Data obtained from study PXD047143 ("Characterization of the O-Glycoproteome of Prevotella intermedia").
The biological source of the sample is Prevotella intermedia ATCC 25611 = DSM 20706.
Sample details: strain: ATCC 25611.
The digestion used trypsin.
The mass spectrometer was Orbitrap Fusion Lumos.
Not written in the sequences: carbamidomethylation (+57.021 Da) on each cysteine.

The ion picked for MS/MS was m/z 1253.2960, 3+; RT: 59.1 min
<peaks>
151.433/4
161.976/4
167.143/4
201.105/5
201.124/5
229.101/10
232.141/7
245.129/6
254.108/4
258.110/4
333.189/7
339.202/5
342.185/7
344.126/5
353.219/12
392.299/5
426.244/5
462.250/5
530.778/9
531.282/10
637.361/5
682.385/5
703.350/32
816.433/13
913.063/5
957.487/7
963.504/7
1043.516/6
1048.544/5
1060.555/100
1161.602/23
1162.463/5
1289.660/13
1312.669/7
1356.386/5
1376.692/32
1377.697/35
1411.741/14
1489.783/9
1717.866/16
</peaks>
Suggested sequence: VGLTVTEQELQNVLNEGTDPMLSQTPFINQQTGR (90%)
Chemical formula: C160H261N45O57S | Mass error: +0.9 ppm | Intensity explained: 87% | Order taken from the database: V1-E9, L10-N12, L14-D19, P20-M21, N29-Q31, G33-R34
What each peak is: internal PM-CO (201.105), internal TV (201.124), internal PM (229.101), y2 (232.141), internal PF (245.129), internal EQ (258.110), y3 (333.189), internal PML (342.185), internal DPM (344.126), b4-H2O (353.219), y9^2 (530.778), y9^2 M+1 (531.282), b7-H2O (682.385), y6 (703.350), y7 (816.433), b9 (957.487), y8 (963.504), y9-NH3 (1043.516), y9 (1060.555), y10 (1161.602), y11 (1289.660), b12 (1312.669), y12 (1376.692), y12 M+1 (1377.697), b13 (1411.741), y13 (1489.783), y15 (1717.866)